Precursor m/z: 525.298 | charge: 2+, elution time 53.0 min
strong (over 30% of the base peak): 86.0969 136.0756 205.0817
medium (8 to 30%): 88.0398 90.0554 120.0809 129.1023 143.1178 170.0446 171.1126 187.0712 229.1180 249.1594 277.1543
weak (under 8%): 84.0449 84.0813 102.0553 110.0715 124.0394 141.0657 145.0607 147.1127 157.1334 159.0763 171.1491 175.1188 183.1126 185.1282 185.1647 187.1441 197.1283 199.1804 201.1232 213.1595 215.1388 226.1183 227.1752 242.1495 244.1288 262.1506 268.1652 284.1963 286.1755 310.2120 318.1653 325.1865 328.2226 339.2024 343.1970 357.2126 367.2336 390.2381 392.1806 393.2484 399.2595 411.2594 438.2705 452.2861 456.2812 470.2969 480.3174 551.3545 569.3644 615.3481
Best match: VAATLLYLDA, high
Mods: none; Theoretical neutral mass: 1048.5805 Da; Matched intensity: 78%; Bonds covered: 8 of 9; From protein: Nitrate/nitrite response regulator protein NarP (narP, B6EJS3); Position in protein: 194-203; Precursor neutral mass: 1048.581 Da; Order not shown by the fragments: V1-A2
Ion assignments:
* 86.10 = Imm-L/I
* 88.04 = Imm-D
* 90.06 = y1
* 136.08 = Imm-Y
* 143.12 = a2
* 171.11 = b2
* 187.07 = y2-H2O
* 187.14 = internal TL-CO
* 197.13 = internal TL-H2O
* 199.18 = internal LL-CO
* 201.12 = internal LD-CO
* 205.08 = y2
* 215.14 = internal TL
* 226.12 = internal AAT-H2O
* 227.18 = internal LL
* 229.12 = internal LD
* 242.15 = b3
* 244.13 = internal AAT
* 249.16 = internal LY-CO
* 268.17 = internal ATL-H2O
* 277.15 = internal LY
* 286.18 = internal ATL
* 310.21 = internal TLL-H2O
* 318.17 = y3
* 325.19 = b4-H2O
* 328.22 = internal TLL
* 343.20 = b4
* 357.21 = internal AATL
* 390.24 = internal LLY
* 392.18 = internal YLD
* 399.26 = internal ATLL
* 438.27 = b5-H2O
* 456.28 = b5
* 551.35 = b6-H2O
* 569.36 = b6

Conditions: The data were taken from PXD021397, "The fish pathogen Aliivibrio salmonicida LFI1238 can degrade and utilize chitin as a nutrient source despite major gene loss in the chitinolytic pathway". Source organism: Aliivibrio salmonicida LFI1238. Experimental condition: strain: LFI1238; medium: minimal medium with 1% beta-chitin as sole carbon source; time: mid-exponential phase. Enzyme: trypsin. Mass spectrometer Q Exactive, fragmentation HCD.